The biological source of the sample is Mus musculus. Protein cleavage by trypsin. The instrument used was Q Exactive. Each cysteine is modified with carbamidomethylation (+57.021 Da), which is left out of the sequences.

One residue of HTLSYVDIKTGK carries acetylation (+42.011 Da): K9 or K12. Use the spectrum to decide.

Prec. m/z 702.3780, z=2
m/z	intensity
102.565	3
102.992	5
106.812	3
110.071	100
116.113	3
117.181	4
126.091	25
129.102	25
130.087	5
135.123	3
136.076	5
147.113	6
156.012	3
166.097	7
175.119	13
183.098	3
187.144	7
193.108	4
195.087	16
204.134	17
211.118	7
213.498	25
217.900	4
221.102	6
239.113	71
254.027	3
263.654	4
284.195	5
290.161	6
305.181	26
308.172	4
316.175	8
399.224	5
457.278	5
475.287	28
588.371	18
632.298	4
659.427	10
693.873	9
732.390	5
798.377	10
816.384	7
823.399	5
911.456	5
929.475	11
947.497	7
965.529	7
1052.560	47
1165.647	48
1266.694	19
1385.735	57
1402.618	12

Assigned site K9: HTLSYVDIK(ac)TGK. y1 at 147.113, y2 at 204.134 and y3 at 305.181: consistent with K9, not with K12.

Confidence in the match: 0.99
Peak labels:
mz,ion
110.071,imm(H)
239.113,b2
1165.647,y10
1052.560,y9
475.287,y4
305.181,y3
129.102,y1-H2O
126.091,imm(K(ac)-NH3)
1266.694,y11
588.371,y5
204.134,y2
929.475,b8
798.377,b7-H2O
965.529,y8
816.384,b7
211.118,a2
147.113,y1
221.102,b2-H2O
399.224,internal DIK(ac)
136.076,imm(Y)
911.456,b8-H2O
284.195,internal IK(ac)
457.278,y4-H2O
130.087,y1-NH3